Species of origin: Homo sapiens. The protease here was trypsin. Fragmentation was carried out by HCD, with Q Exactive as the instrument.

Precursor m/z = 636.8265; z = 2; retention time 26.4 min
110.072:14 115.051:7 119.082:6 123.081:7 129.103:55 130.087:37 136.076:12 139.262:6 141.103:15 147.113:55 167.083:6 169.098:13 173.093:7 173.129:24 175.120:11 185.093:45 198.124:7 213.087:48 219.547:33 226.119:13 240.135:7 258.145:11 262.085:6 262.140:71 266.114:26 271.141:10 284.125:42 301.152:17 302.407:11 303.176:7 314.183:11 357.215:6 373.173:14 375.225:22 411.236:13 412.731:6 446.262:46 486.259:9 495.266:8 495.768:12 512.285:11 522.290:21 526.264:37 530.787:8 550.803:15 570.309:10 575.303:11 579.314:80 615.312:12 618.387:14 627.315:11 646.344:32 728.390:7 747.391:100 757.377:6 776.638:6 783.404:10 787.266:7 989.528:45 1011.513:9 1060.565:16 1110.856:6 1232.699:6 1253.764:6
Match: DPAK(+114.04)TAEALDK (very high)
Mods: a diglycine remnant of ubiquitin on K4; Elemental formula: C53H89N15O21; Calculated mass: 1271.6357 Da; Error: +2.1 ppm; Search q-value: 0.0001; Source protein: Long-chain-fatty-acid--CoA ligase 1 (ACSL1, P33121); Protein's organism: Homo sapiens
What each peak is:
mz,ion
129.103,y1-H2O
130.087,y1-NH3
141.103,internal PA-CO
147.113,y1
169.098,internal PA
173.093,internal TA
185.093,a2
213.087,b2
262.140,y2
266.114,b3-H2O
284.125,b3
314.183,internal AK(+114.04)
357.215,y3-H2O
373.173,internal TAEA
375.225,y3
411.236,internal PAK(+114.04)
446.262,y4
486.259,y8-H2O++
495.266,y8++
512.285,internal PAK(+114.04)T
526.264,b4
530.787,y9++
570.309,y10-H2O++
575.303,y5
579.314,y10++
627.315,b5
646.344,y6
747.391,y7
989.528,y8
1011.513,b9
1060.565,y9